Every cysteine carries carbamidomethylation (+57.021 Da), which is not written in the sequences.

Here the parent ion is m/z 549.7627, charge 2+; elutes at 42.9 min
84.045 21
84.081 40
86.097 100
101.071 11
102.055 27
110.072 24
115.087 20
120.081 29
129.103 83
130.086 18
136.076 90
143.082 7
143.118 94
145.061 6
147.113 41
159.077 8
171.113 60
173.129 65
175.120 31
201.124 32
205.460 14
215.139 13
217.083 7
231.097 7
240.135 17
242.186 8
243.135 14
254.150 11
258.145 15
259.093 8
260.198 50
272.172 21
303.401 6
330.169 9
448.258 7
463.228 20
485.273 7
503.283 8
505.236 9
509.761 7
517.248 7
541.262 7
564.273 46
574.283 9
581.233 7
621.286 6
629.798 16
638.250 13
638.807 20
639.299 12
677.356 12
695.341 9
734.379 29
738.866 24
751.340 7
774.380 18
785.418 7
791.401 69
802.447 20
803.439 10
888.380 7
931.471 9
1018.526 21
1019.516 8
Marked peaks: y1 +R 175.12 | y5 463.23 | y6 +T 564.27 | y7 +L 677.36 | y8 +G 734.38 | y9 +G 791.40 | b2 +SG 145.06 | y9-NH3 774.38 | b6-H2O 517.25 | immonium L/I 86.10 | immonium Y 136.08
Match: SGYGGLTGGSSR
How sure: 99%
Theoretical neutral mass: 1097.5102 Da
Explained intensity: 29%
Cleavages seen: 7 of 11
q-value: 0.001
Source protein: CLIP-associating protein 1 (CLASP1, Q7Z460)
Species: Homo sapiens
Measured neutral mass: 1097.511 Da
Termini: one end was not made by the enzyme
Order taken from the database: S1-G2, G8-S11

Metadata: Species: Homo sapiens. Whole cell lysates pulled down with anti-Flag affinity gel; eluates run on SDS-PAGE, Coomassie-stained, all bands excised and in-gel digested; LC-MS/MS on Q Exactive HF; proteins searched against human UniProt at 1% FDR. Enzyme used for proteolysis: trypsin. The fragmentation method was HCD, and the measurements were made on Q Exactive HF.